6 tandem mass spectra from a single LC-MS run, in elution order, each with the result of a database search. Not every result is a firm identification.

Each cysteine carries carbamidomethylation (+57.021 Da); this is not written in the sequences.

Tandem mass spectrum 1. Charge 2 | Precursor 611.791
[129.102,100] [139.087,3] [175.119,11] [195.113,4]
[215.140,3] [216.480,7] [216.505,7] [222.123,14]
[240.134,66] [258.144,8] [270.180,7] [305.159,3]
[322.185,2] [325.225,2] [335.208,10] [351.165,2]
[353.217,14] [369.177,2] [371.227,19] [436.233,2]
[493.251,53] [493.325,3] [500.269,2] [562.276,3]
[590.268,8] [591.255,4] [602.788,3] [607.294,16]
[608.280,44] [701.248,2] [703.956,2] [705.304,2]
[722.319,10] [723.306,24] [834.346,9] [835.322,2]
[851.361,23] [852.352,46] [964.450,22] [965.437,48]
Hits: {"EKIEDN[+0.9840]GNFR": "high, 99%"}
Mods: deamidation on N6
Formula: C51H79N15O20
Ion assignments:
[129.102,100][n/a] [139.087,3][n/a] [175.119,11][y1] [195.113,4][n/a]
[215.140,3][n/a] [216.480,7][n/a] [216.505,7][n/a] [222.123,14][n/a]
[240.134,66][b2-H2O] [258.144,8][b2] [270.180,7][n/a] [305.159,3][y2-NH3]
[322.185,2][y2] [325.225,2][n/a] [335.208,10][n/a] [351.165,2][n/a]
[353.217,14][b3-H2O] [369.177,2][n/a] [371.227,19][b3] [436.233,2][y3]
[493.251,53][y4] [493.325,3][n/a] [500.269,2][b4] [562.276,3][n/a]
[590.268,8][n/a] [591.255,4][y5-NH3] [602.788,3][precursor-H2O^2+] [607.294,16][n/a]
[608.280,44][y5] [701.248,2][n/a] [703.956,2][n/a] [705.304,2][y6-H2O]
[722.319,10][n/a] [723.306,24][y6] [834.346,9][y7-H2O] [835.322,2][y7-NH3]
[851.361,23][n/a] [852.352,46][y7] [964.450,22][n/a] [965.437,48][y8]

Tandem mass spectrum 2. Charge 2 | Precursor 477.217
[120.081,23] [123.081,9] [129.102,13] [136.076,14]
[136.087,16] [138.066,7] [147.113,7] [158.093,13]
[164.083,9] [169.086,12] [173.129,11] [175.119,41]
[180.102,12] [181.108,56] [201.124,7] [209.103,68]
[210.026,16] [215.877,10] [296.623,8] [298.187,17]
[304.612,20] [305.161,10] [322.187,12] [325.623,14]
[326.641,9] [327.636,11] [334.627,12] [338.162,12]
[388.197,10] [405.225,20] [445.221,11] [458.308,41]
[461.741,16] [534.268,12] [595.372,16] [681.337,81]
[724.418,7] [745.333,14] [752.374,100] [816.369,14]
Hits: {"HAFEM[+15.9949]FR": "high, 99%"}
Mods: oxidation on M5
Formula: C43H60N12O11S
Source protein: Meprin A subunit alpha (Mep1a, P28825)
Ion assignments:
[120.081,23][imm F] [123.081,9][n/a] [129.102,13][n/a] [136.076,14][n/a]
[136.087,16][n/a] [138.066,7][n/a] [147.113,7][n/a] [158.093,13][y1-NH3]
[164.083,9][n/a] [169.086,12][n/a] [173.129,11][n/a] [175.119,41][y1]
[180.102,12][n/a] [181.108,56][a2] [201.124,7][n/a] [209.103,68][b2]
[210.026,16][n/a] [215.877,10][n/a] [296.623,8][n/a] [298.187,17][n/a]
[304.612,20][n/a] [305.161,10][y2-NH3] [322.187,12][y2] [325.623,14][n/a]
[326.641,9][n/a] [327.636,11][n/a] [334.627,12][n/a] [338.162,12][b3-H2O]
[388.197,10][n/a] [405.225,20][y3-CH4SO] [445.221,11][precursor-CH4SO^2+] [458.308,41][n/a]
[461.741,16][n/a] [534.268,12][y4-CH4SO] [595.372,16][n/a] [681.337,81][y5-CH4SO]
[724.418,7][n/a] [745.333,14][y5] [752.374,100][y6-CH4SO] [816.369,14][y6]

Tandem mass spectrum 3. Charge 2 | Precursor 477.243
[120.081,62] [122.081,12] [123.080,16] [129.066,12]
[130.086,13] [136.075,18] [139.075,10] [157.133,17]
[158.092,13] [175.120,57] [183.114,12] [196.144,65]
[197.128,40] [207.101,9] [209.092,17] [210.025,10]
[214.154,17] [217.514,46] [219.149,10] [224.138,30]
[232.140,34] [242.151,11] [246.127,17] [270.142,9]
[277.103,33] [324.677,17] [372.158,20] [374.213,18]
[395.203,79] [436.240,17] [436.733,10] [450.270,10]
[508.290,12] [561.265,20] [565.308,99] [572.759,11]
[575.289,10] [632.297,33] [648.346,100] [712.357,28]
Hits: {"QLM[+15.9949]GLYGR": "fairly high, 90%"}
Mods: oxidation on M3
Formula: C41H68N12O12S
Ion assignments:
[120.081,62][n/a] [122.081,12][n/a] [123.080,16][n/a] [129.066,12][n/a]
[130.086,13][n/a] [136.075,18][imm Y] [139.075,10][n/a] [157.133,17][n/a]
[158.092,13][y1-NH3] [175.120,57][y1] [183.114,12][n/a] [196.144,65][n/a]
[197.128,40][n/a] [207.101,9][n/a] [209.092,17][n/a] [210.025,10][n/a]
[214.154,17][a2] [217.514,46][n/a] [219.149,10][n/a] [224.138,30][b2-H2O]
[232.140,34][y2] [242.151,11][b2] [246.127,17][n/a] [270.142,9][n/a]
[277.103,33][n/a] [324.677,17][n/a] [372.158,20][b3-NH3] [374.213,18][n/a]
[395.203,79][y3] [436.240,17][n/a] [436.733,10][n/a] [450.270,10][n/a]
[508.290,12][y4] [561.265,20][n/a] [565.308,99][y5] [572.759,11][n/a]
[575.289,10][n/a] [632.297,33][n/a] [648.346,100][y6-CH4SO] [712.357,28][y6]

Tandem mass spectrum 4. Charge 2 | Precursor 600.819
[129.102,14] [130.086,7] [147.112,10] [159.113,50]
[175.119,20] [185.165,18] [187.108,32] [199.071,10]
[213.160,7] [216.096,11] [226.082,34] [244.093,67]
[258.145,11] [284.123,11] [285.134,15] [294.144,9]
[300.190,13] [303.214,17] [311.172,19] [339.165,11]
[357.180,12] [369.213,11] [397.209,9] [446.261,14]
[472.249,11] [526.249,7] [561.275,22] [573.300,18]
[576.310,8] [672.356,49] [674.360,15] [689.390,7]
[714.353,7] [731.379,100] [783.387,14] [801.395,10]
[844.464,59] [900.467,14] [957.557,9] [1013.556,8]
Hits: {"ENIIGLSNANR": "medium, 75%"}
Ion assignments:
[129.102,14][n/a] [130.086,7][n/a] [147.112,10][n/a] [159.113,50][n/a]
[175.119,20][y1] [185.165,18][n/a] [187.108,32][n/a] [199.071,10][n/a]
[213.160,7][n/a] [216.096,11][a2] [226.082,34][b2-H2O] [244.093,67][b2]
[258.145,11][int. GLS] [284.123,11][n/a] [285.134,15][n/a] [294.144,9][n/a]
[300.190,13][n/a] [303.214,17][n/a] [311.172,19][n/a] [339.165,11][b3-H2O]
[357.180,12][b3] [369.213,11][n/a] [397.209,9][n/a] [446.261,14][n/a]
[472.249,11][n/a] [526.249,7][n/a] [561.275,22][y5] [573.300,18][n/a]
[576.310,8][n/a] [672.356,49][n/a] [674.360,15][y6] [689.390,7][n/a]
[714.353,7][y7-NH3] [731.379,100][y7] [783.387,14][n/a] [801.395,10][n/a]
[844.464,59][y8] [900.467,14][n/a] [957.557,9][y9] [1013.556,8][n/a]

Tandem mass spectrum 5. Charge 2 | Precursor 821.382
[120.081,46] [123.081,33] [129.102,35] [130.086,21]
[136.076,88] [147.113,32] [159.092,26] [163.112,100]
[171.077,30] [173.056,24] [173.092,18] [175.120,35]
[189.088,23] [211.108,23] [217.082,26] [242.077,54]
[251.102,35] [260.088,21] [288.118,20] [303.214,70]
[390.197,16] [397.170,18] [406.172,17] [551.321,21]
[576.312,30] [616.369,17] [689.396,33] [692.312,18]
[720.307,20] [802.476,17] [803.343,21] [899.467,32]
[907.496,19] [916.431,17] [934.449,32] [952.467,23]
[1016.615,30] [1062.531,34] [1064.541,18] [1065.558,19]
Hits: {"DGSATFYSFNYQIK selected as M+1": "fairly high, 90%"}
Mods: none
Formula: C76H105N17O24
Source protein: HMW kininogen-II (Kng2, Q6S9I3)
Ion assignments:
[120.081,46][imm F] [123.081,33][n/a] [129.102,35][y1-H2O] [130.086,21][y1-NH3]
[136.076,88][imm Y] [147.113,32][y1] [159.092,26][n/a] [163.112,100][n/a]
[171.077,30][n/a] [173.056,24][b2] [173.092,18][n/a] [175.120,35][n/a]
[189.088,23][n/a] [211.108,23][n/a] [217.082,26][n/a] [242.077,54][b3-H2O]
[251.102,35][n/a] [260.088,21][b3] [288.118,20][n/a] [303.214,70][n/a]
[390.197,16][n/a] [397.170,18][n/a] [406.172,17][int. NYQ] [551.321,21][y4]
[576.312,30][n/a] [616.369,17][n/a] [689.396,33][n/a] [692.312,18][n/a]
[720.307,20][n/a] [802.476,17][n/a] [803.343,21][n/a] [899.467,32][y7]
[907.496,19][n/a] [916.431,17][n/a] [934.449,32][n/a] [952.467,23][n/a]
[1016.615,30][n/a] [1062.531,34][y8] [1064.541,18][n/a] [1065.558,19][n/a]

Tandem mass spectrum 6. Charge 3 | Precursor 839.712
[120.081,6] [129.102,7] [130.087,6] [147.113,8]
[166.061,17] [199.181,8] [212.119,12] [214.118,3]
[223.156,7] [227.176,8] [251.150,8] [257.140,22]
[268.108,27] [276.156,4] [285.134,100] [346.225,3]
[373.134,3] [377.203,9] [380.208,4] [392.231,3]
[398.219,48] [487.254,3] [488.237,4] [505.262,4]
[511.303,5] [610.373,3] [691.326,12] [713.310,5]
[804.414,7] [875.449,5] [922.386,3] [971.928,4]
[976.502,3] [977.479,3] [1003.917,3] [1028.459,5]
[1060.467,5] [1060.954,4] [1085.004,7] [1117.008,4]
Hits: {"FHLIVNEECTEM[+15.9949]TAIGEQTEK with a sodium ion in place of a proton (+21.982 Da); the site is not settled": "fairly high, 90%"}
Source protein: Major urinary protein 3 (Mup3, P04939)
Ion assignments:
[120.081,6][imm F] [129.102,7][y1-H2O] [130.087,6][y1-NH3] [147.113,8][y1]
[166.061,17][n/a] [199.181,8][int. LI-CO] [212.119,12][n/a] [214.118,3][int. VN]
[223.156,7][int. HL-CO] [227.176,8][int. LI] [251.150,8][int. HL] [257.140,22][a2]
[268.108,27][n/a] [276.156,4][y2] [285.134,100][b2] [346.225,3][n/a]
[373.134,3][int. NEE] [377.203,9][y3] [380.208,4][b3-H2O] [392.231,3][n/a]
[398.219,48][b3] [487.254,3][y4-H2O] [488.237,4][y4-NH3] [505.262,4][y4]
[511.303,5][b4] [610.373,3][b5] [691.326,12][y6] [713.310,5][n/a]
[804.414,7][y7] [875.449,5][y8] [922.386,3][n/a] [971.928,4][n/a]
[976.502,3][y9] [977.479,3][n/a] [1003.917,3][y17^2+] [1028.459,5][y18-CH4SO^2+]
[1060.467,5][y18^2+] [1060.954,4][n/a] [1085.004,7][y19-CH4SO^2+] [1117.008,4][y19^2+]

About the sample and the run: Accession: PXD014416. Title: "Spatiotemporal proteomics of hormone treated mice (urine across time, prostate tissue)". The specimen is from Mus musculus. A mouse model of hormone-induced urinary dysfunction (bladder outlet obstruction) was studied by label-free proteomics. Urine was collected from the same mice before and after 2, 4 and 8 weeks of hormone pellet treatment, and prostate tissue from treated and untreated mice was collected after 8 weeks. Experimental condition: material: urine; treatment: untreated (before hormone pellet); time: 0 weeks. The digestion used trypsin. Instrument used: Q Exactive. Fragmentation used: HCD.